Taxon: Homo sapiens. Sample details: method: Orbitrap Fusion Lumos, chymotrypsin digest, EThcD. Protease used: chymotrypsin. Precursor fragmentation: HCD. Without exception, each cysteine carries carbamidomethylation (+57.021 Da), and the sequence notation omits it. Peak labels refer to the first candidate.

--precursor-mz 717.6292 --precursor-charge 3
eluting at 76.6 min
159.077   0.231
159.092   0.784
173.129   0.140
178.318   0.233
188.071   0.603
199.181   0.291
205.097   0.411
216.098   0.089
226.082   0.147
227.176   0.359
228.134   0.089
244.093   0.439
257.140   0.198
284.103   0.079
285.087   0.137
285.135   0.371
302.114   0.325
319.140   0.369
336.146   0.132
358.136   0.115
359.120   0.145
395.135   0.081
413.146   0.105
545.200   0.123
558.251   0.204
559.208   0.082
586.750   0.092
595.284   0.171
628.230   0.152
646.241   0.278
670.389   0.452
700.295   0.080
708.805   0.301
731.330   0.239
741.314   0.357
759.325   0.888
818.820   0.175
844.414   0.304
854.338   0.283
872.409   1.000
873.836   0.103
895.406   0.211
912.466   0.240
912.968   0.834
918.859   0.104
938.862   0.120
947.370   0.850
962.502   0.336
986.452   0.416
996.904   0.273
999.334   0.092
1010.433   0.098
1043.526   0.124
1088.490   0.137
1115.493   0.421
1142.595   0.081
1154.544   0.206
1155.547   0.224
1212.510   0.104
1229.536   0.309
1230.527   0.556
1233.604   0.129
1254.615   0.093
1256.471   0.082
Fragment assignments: 595.284 y5 | 895.406 y7 +WN | 1010.433 y8 +D | 818.820 y13 2+ | 854.338 y14 2+ +A | 918.859 y15 2+ +E | 947.370 y16 2+ +G | 996.904 y17 2+ +V | 159.077 b2 +SA | 1256.471 b12 | 938.862 y16-NH3 2+ | 159.092 imm. W
Candidate: SAVGEASICEDDWNSGERF, carrying a sodium ion in place of a proton (+21.982 Da) at an undetermined site - 40%